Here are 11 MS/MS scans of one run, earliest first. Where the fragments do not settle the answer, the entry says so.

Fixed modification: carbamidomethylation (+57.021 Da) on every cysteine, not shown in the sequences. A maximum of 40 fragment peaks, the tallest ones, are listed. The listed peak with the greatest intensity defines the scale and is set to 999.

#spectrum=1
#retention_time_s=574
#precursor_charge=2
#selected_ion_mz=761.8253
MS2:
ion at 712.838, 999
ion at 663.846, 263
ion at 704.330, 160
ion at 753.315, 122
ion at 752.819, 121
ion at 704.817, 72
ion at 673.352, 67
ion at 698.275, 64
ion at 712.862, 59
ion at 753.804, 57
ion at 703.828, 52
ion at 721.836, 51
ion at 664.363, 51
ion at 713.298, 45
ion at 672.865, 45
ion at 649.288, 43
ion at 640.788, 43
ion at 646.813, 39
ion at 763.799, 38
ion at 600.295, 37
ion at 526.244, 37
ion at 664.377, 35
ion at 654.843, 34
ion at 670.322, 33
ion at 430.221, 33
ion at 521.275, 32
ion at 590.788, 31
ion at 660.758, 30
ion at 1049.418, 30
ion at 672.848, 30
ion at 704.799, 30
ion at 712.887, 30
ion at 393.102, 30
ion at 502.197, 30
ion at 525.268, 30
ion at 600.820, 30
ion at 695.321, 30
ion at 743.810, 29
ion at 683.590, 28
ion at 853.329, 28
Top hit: DRANS[Phospho]TQSRLS[Phospho]K
Confidence: 0.30
Also possible: DRANS[Phospho]TQS[Phospho]RLSK (0.20)
The fragments leave the site open.
Labelled peaks (first sequence): b5-H3PO4 (526.244) | y5 (670.322) | prec-H3PO4^2 (712.838) | prec-H2O^2 (752.819) | prec-NH3^2 (753.315) | b7 (853.329) | y8-NH3 (1049.418)

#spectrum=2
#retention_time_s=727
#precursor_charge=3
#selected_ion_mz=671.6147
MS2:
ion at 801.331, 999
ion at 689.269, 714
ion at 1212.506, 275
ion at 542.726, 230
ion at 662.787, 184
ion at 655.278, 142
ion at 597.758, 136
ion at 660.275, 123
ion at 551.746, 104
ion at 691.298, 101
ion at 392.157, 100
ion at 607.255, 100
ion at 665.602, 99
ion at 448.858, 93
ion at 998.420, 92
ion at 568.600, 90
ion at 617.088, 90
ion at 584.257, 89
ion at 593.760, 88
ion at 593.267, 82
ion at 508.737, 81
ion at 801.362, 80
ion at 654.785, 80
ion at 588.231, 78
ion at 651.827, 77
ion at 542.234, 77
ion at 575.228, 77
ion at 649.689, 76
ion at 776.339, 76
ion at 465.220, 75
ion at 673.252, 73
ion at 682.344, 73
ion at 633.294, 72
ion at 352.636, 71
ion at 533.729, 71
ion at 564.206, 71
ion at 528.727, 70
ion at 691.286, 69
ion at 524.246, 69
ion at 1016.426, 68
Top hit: ERECNPPNSQPASY[Phospho]QR
Confidence: 0.85
Labelled peaks: y5^2 (352.636) | y6-H2O^2 (392.157) | internal PPNSQ (524.246) | b9-H2O^2 (533.729) | b9^2 (542.726) | b4 (575.228) | b10-H2O^2 (597.758) | b11^2 (655.278) | y11^2 (662.787) | prec-H2O^3 (665.602) | b5 (689.269) | y6 (801.331) | y8-H2O (998.420) | y8 (1016.426) | b10 (1212.506)

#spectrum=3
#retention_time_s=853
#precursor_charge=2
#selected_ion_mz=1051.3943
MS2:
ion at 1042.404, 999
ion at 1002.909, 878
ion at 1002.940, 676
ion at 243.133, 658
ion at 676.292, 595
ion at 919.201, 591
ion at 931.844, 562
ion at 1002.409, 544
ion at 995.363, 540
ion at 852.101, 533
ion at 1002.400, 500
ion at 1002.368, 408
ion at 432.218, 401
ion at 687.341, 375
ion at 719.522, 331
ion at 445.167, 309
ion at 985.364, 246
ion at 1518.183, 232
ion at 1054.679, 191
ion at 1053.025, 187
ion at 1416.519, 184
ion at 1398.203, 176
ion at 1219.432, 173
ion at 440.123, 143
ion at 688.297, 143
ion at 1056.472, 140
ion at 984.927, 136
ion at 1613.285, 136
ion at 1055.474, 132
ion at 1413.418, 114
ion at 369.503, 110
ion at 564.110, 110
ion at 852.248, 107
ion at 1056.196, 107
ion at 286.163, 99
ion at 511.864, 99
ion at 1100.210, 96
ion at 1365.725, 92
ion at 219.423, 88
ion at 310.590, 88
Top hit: LESGGGGEGGEGT[Phospho]EEEDGAER
Confidence: 0.50
Also possible: LES[Phospho]GGGGEGGEGTEEEDGAER (0.10)
The fragments leave the site open.
Labelled peaks (first sequence): b2 (243.133) | y4 (432.218) | y6 (676.292) | prec-H3PO4^2 (1002.409) | prec-H3PO4^2 isotope (1002.909) | prec-H2O^2 (1042.404)

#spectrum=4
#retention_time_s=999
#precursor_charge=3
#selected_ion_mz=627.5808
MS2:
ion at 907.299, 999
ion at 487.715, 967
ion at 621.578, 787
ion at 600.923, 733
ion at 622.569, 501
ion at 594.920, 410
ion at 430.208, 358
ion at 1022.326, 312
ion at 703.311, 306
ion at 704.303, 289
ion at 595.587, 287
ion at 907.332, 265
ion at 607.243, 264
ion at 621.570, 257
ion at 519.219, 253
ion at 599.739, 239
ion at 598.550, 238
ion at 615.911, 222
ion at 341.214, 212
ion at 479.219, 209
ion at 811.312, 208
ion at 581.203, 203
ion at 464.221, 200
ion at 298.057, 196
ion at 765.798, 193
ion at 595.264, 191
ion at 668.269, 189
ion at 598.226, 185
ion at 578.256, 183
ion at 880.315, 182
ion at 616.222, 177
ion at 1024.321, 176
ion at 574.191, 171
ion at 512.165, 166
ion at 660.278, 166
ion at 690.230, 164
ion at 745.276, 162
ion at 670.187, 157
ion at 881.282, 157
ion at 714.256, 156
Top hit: GY[Phospho]DRGYDDRDYYSR
Confidence: 0.30
Also possible: GYDRGY[Phospho]DDRDYYSR (0.30)
The fragments leave the site open.
Labelled peaks (first sequence): y6^2 (430.208) | y7^2 (487.715) | b9-NH3^2 (581.203) | prec-H3PO4^3 (594.920) | prec-H2O^3 (621.578) | y5 (703.311) | b7 (907.299) | b8 (1022.326)

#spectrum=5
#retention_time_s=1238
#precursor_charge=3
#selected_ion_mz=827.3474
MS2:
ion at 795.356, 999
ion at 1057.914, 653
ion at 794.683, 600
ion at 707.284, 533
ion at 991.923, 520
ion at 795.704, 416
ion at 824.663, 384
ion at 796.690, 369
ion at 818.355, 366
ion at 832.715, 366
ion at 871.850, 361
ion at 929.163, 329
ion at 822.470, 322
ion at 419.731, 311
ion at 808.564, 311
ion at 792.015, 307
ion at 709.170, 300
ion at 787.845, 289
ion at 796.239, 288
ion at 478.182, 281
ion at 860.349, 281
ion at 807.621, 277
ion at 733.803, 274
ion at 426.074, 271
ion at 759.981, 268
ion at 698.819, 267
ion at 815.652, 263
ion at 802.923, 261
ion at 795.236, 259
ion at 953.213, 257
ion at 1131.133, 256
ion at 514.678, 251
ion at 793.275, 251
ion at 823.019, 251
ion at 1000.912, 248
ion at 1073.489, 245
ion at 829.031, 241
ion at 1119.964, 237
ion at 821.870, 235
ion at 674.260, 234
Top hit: DKTESVTSGPMSPEGS[Phospho]PSKS[Phospho]PSK
Confidence: 0.10
Also possible: DKTESVTSGPMSPEGSPS[Phospho]KS[Phospho]PSK (0.05); DKTESVTSGPMS[Phospho]PEGSPSKS[Phospho]PSK (0.05); CPKCCSIKPDRAHHCS[Phospho]VCK (0.05)
Labelled peaks (first sequence): y12^2 (674.260) | prec-H3PO4^3 (794.683) | y16^2 (860.349) | b19^2 (991.923)

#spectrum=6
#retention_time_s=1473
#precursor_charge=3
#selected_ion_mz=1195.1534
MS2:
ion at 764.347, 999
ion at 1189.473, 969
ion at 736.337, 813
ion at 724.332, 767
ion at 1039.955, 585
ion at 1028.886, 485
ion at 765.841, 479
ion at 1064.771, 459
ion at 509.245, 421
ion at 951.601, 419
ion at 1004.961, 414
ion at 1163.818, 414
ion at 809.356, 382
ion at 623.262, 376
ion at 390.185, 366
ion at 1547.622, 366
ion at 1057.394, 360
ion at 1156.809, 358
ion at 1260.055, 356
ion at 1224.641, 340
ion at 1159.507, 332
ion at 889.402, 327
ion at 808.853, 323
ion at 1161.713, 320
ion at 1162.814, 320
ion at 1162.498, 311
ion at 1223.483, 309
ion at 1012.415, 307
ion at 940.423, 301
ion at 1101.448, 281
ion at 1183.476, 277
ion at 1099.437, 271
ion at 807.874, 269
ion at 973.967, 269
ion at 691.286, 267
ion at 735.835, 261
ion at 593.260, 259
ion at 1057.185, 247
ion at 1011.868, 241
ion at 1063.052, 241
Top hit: QGGY[Phospho]SQSNYNSPGSGQNYSGPPSSYQSSQGGYGR
Confidence: 0.25
Also possible: QGGYSQSNY[Phospho]NSPGSGQNYSGPPSSYQSSQGGYGR (0.25)
The fragments leave the site open.
Labelled peaks (first sequence): y5 (509.245) | y7 (724.332) | y14^2 (735.835) | y15^2 (764.347) | y16^2 (807.874) | y17^2 (889.402) | y23^2 (1159.507) | prec-H3PO4^3 (1162.498) | prec-NH3^3 (1189.473) | y25^2 (1260.055)

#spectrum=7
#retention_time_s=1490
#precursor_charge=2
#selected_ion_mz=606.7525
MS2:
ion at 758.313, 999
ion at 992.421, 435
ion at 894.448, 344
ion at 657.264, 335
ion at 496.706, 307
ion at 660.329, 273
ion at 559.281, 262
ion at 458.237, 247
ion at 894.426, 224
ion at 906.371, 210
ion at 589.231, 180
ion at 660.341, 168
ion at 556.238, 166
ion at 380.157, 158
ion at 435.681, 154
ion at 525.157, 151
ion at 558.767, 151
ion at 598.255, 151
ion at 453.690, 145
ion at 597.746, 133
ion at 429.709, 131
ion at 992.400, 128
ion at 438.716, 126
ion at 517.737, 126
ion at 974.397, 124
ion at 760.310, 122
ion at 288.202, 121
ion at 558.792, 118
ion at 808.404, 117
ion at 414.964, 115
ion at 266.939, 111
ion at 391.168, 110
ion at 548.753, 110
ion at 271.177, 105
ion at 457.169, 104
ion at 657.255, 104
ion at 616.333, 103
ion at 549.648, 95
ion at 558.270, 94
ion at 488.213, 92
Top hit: GYSFTTT[Phospho]AER
Confidence: 0.85
Also possible: GYSFTT[Phospho]TAER (0.05)
The fragments leave the site open.
Labelled peaks (first sequence): y4-H3PO4 (458.237) | y8^2 (496.706) | b5 (556.238) | y5-H3PO4 (559.281) | prec-H2O^2 (597.746) | y5 (657.264) | y6-H3PO4 (660.329) | y6 (758.313) | y8-H3PO4 (894.426) | y8-H2O (974.397) | y8 (992.400)

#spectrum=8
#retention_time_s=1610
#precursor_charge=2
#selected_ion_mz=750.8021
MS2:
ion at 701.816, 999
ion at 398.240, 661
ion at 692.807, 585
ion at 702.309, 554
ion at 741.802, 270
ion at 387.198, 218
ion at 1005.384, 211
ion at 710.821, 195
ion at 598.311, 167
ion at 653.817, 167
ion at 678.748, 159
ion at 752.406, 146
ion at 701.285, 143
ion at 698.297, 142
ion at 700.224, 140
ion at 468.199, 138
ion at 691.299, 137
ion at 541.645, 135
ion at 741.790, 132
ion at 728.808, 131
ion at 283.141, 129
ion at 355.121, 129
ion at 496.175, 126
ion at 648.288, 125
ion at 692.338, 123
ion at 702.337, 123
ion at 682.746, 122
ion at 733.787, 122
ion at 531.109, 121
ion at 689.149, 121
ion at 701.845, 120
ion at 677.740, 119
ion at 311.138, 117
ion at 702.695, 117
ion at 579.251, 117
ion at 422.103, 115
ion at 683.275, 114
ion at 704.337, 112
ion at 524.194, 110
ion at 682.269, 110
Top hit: HCGLS[Phospho]LSST[Phospho]PPGK
Confidence: 0.45
Also possible: HCGLSLS[Phospho]ST[Phospho]PPGK (0.30); HCGLSLSS[Phospho]T[Phospho]PPGK (0.15)
The fragments leave the site open.
Labelled peaks (first sequence): b3 (355.121) | y4 (398.240) | b4 (468.199) | y5 (579.251) | b12^2 (677.740) | y12^2 (682.269) | prec-H3PO4^2 (701.816) | prec-H2O^2 (741.802) | b9-H3PO4 (1005.384)

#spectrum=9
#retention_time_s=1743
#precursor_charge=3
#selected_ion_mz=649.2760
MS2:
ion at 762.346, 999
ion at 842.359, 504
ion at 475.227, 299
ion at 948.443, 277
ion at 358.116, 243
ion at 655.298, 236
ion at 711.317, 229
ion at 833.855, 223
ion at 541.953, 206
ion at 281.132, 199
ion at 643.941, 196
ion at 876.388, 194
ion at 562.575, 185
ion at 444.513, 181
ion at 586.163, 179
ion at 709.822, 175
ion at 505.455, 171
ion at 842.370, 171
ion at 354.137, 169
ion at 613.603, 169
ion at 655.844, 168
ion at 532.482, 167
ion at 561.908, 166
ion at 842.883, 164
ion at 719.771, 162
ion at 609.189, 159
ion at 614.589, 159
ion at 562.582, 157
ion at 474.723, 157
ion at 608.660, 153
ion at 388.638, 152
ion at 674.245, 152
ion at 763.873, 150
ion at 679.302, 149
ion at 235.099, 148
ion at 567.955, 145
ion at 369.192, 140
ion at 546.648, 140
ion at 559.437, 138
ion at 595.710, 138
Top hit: DFCSQSCLSTY[Phospho]ELKK
Confidence: 0.60
Labelled peaks: y7^2 (474.723) | y13^3 (561.908) | y11-H2O^2 (709.822) | y12^2 (762.346) | y13-NH3^2 (833.855) | y13^2 (842.359) | y7 (948.443)

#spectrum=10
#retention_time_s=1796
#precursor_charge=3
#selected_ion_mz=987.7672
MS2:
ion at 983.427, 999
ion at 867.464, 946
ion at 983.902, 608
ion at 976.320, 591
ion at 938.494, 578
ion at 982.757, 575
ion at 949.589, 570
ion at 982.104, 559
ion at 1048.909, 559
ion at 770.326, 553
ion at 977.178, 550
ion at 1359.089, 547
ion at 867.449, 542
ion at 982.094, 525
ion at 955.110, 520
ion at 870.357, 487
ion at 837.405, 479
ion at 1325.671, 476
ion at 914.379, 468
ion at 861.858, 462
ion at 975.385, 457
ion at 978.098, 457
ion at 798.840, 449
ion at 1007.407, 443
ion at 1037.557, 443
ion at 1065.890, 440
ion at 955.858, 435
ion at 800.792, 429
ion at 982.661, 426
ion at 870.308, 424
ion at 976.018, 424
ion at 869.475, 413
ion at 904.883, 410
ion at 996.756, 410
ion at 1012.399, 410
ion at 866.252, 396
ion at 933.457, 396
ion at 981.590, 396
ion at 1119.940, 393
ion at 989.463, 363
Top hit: LTRY[Phospho]SQGDDDGSSSSGGSSVAGSQSTLFK
Confidence: 0.25
Also possible: LTRYS[Phospho]QGDDDGSSSSGGSSVAGSQSTLFK (0.10); LTRYSQGDDDGS[Phospho]SSSGGSSVAGSQSTLFK (0.05); LTRYSQGDDDGSS[Phospho]SSGGSSVAGSQSTLFK (0.05)
The fragments leave the site open.
Labelled peaks (first sequence): y18^2 (837.405) | y8 (867.464) | y9 (938.494) | prec-H3PO4^3 (955.110) | prec-NH3^3 (982.094) | b20^2 (1012.399) | y10 (1037.557) | b23^2 (1119.940) | y14 (1325.671)

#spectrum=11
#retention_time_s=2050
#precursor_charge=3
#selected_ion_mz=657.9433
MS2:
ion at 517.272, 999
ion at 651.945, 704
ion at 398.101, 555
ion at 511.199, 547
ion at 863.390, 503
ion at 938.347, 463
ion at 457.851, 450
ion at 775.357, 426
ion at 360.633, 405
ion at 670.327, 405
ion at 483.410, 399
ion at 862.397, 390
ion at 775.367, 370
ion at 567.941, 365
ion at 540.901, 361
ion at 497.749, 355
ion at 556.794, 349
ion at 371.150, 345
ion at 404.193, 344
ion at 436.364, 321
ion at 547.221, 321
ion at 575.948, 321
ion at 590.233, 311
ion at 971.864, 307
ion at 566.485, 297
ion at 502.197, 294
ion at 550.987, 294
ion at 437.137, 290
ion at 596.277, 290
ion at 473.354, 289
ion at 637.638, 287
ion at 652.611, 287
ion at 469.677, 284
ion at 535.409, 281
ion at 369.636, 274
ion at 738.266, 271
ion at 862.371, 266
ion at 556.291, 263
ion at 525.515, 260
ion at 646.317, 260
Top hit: TES[Phospho]PATAAETASEELDNR
Confidence: 0.65
Also possible: T[Phospho]ESPATAAETASEELDNR (0.10); TESPATAAET[Phospho]ASEELDNR (0.10); TESPAT[Phospho]AAETASEELDNR (0.05)
The fragments leave the site open.
Labelled peaks (first sequence): b3 (398.101) | y3 (404.193) | y4 (517.272) | y5 (646.317) | prec-H2O^3 (651.945) | b7 (738.266) | y6 (775.357) | y16-H2O^2 (862.371) | y7 (862.397) | b9 (938.347)

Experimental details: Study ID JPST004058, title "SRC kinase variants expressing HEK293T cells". Sample species: Homo sapiens. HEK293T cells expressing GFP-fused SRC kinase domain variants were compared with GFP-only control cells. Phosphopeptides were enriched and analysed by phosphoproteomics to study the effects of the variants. Conditions of this sample: strain: HEK293T; material: cell lysate; extract: TiO2 phosphopeptide enrichment. Proteins were subjected to digestion with trypsin.